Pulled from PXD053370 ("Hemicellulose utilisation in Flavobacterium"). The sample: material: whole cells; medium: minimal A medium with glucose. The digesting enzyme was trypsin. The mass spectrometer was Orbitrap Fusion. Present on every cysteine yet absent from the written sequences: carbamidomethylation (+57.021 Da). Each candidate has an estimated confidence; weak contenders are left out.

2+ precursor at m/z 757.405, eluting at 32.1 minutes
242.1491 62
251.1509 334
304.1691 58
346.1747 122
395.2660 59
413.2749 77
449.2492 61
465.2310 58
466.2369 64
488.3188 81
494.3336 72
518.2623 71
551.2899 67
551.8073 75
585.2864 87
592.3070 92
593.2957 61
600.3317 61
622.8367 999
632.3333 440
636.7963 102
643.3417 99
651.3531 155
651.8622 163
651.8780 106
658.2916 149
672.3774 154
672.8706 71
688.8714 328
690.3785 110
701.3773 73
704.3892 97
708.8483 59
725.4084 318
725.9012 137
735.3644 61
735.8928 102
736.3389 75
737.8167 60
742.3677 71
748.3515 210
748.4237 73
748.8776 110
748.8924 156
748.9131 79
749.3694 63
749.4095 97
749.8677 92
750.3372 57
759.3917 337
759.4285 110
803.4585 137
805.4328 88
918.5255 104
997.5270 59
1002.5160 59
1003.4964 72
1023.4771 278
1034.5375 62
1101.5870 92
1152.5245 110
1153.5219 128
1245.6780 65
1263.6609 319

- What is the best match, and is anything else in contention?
  HLPTM[+15.9949]LTTDLSLR (near certain, 99%)

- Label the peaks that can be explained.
    251.15 b2+
  449.25 b4+
  488.32 y4+
  600.33 y11-CH4SO++
  632.33 y11++
  688.87 y12++
  704.39 y6+
  725.41 p-CH4SO++
  748.89 p-NH3++
  805.43 y7+
  918.53 y8+
  1263.66 y11+

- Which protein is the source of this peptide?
  Catalase-peroxidase (katG, A0ABY0LPS5, Flavobacterium anhuiense), residues 390 to 402.

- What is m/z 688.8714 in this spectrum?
  m/z 688.8714: y12++, the last 12 residues (LPTMLTTDLSLR), charge 2+.

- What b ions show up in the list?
  b2 and b4.

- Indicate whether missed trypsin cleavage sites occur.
  There are none.